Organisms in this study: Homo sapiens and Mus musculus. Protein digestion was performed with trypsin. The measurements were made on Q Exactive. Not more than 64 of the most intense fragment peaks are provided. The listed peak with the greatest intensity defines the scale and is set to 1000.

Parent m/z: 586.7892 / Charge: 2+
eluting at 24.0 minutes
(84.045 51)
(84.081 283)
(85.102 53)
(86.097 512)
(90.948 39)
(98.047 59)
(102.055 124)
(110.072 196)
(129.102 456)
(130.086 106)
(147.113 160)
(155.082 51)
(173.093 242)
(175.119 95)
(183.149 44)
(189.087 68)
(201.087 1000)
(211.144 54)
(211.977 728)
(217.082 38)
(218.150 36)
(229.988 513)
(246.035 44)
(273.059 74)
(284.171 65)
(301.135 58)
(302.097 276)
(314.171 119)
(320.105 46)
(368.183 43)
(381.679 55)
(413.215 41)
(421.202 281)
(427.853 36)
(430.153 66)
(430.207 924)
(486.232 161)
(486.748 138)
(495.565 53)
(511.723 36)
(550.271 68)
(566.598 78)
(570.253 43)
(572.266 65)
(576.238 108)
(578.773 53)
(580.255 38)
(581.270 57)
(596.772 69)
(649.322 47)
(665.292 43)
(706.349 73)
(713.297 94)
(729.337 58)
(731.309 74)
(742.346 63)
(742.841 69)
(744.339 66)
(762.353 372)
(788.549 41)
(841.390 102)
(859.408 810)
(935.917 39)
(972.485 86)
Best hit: AELPPDHEHK
Confidence: 0.99
Other candidates: none close
Mods: none
Monoisotopic mass: 1171.5622 Da
Backbone bonds with an ion: 8 of 9
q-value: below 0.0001
Source protein: Synaptojanin-2 (SYNJ2, O15056)
Protein positions: 1461-1470
Observed mass: 1171.564 Da
Order not fixed by the main ion series: A1-E2
Peaks accounted for:
(84.045 51) immonium E-H2O
(84.081 283) immonium K-NH3
(85.102 53) unknown
(86.097 512) immonium L/I
(90.948 39) unknown
(98.047 59) unknown
(102.055 124) immonium E
(110.072 196) immonium H
(129.102 456) y1-H2O+
(130.086 106) y1-NH3+
(147.113 160) y1+
(155.082 51) unknown
(173.093 242) a2+
(175.119 95) unknown
(183.149 44) internal LP-CO
(189.087 68) unknown
(201.087 1000) b2+
(211.144 54) internal LP
(211.977 728) unknown
(217.082 38) unknown
(218.150 36) unknown
(229.988 513) unknown
(246.035 44) unknown
(273.059 74) unknown
(284.171 65) y2+
(301.135 58) unknown
(302.097 276) unknown
(314.171 119) b3+
(320.105 46) unknown
(368.183 43) unknown
(381.679 55) y6++
(413.215 41) y3+
(421.202 281) y7-H2O++
(427.853 36) unknown
(430.153 66) unknown
(430.207 924) y7++
(486.232 161) unknown
(486.748 138) y8++
(495.565 53) unknown
(511.723 36) unknown
(550.271 68) y4+
(566.598 78) unknown
(570.253 43) unknown
(572.266 65) unknown
(576.238 108) internal PPDHE
(578.773 53) unknown
(580.255 38) unknown
(581.270 57) unknown
(596.772 69) unknown
(649.322 47) unknown
(665.292 43) y5+
(706.349 73) unknown
(713.297 94) internal PPDHEH
(729.337 58) unknown
(731.309 74) unknown
(742.346 63) b7-H2O+
(742.841 69) unknown
(744.339 66) y6-H2O+
(762.353 372) y6+
(788.549 41) unknown
(841.390 102) y7-H2O+
(859.408 810) y7+
(935.917 39) unknown
(972.485 86) y8+